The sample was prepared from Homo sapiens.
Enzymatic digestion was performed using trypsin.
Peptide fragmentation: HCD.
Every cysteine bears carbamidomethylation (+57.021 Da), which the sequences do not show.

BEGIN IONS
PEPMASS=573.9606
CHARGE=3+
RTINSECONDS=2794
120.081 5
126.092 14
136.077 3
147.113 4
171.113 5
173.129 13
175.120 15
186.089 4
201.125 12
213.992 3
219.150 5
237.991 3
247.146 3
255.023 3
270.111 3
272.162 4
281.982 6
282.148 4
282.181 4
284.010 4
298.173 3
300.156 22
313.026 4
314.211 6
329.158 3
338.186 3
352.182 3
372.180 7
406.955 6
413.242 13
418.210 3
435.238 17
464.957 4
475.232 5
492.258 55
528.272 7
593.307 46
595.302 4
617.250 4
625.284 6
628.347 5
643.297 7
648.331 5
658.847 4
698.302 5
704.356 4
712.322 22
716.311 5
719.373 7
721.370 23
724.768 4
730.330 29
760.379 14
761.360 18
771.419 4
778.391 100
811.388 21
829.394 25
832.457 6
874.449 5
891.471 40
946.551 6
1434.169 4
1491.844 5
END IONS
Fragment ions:
y1 +R	175.120
y2 +Y	338.186
y3 +P	435.238
y4 +G	492.258
y5 +T	593.307
y6 +Q	721.370
y7 +G	778.391
y8 +L	891.471
b1 +(ac)-K	171.113
b2 +E	300.156
b3 +I	413.242
b4 +D	528.272
b5 +D	643.297
b6 +S	730.330
b7 +V	829.394
y3-NH3	418.210
y4-NH3	475.232
y6-H2O++	352.182
y7-H2O	760.379
y7-NH3	761.360
y8-NH3	874.449
b2-H2O	282.148
b5-H2O	625.284
b6-H2O	712.322
b7-H2O	811.388
a2	272.162
internal GQ	186.089
imm. Y	136.077
Best hit: (ac)-KEIDDSVLGQTGPYR
ID confidence: high, 99%
Modified residues: acetylation on the N-terminus
Precursor error: +7.2 ppm
Matched intensity: 74%
Protein's organism: Homo sapiens
Residues the ladder does not order: none